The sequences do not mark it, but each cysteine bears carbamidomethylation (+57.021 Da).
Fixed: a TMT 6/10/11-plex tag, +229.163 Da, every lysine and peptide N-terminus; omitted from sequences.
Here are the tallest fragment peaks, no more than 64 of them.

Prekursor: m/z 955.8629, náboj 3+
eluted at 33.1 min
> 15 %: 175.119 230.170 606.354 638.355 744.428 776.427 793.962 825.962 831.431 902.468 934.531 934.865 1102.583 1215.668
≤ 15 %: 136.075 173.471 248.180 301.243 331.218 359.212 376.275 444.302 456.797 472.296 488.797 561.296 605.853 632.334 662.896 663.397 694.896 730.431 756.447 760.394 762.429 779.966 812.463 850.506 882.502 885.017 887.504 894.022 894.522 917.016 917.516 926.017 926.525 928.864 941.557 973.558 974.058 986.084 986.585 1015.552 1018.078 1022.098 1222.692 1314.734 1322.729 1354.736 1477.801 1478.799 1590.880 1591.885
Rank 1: ELM[+15.9949]KPSDIYVLSLAAQAASLDR
Certainty: very strong
Also possible: nothing close
Chemical formula: C121[13C]8H215N29[15N]2O39S | Matched intensity: 68% | Bonds covered: 15 of 21 | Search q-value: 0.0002 | Measured neutral mass: 2864.567 Da
What each peak is:
- 175.119: y1 +R
- 561.296: y5
- 632.334: y6 +A
- 760.394: y7 +Q
- 831.431: y8 +A
- 902.468: y9 +A
- 1015.552: y10 +L
- 1102.583: y11 +S
- 1215.668: y12 +L
- 1314.734: y13 +V
- 1477.801: y14 +Y
- 1590.880: y15 +I
- 359.212: b1 +E
- 472.296: b2 +L
- 488.797: b4^2+ +M[+15.9949]K
- 638.355: b7^2+ +PSD
- 694.896: b8^2+ +I
- 776.427: b9^2+ +Y
- 825.962: b10^2+ +V
- 882.502: b11^2+ +L
- 926.017: b12^2+ +S
- 1018.078: b14^2+ +LA
- 917.016: b12-H2O^2+
- 973.558: b13-H2O^2+
- 331.218: a1
- 444.302: a2
- 934.531: p-CH4SO^3+
- 136.075: imm. Y
- 230.170: cleaved tag
- 917.516: b12-H2O^2+ iso1
- 926.525: b12^2+ iso1
- 934.865: p-CH4SO^3+ iso1
- 974.058: b13-H2O^2+ iso1
- 1478.799: y14 iso1
- 1591.885: y15 iso1

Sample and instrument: The analysed material came from Thermochaetoides thermophila. Experimental condition: strain: CGMCC 3.17990; material: mycelium; medium: CCM medium; time: 3 days growth; temperature: 30, 50 and 55 °C mixed in one TMT set; fraction: 15. enzyme=trypsin. Precursors were fragmented using HCD; instrument: Q Exactive Plus.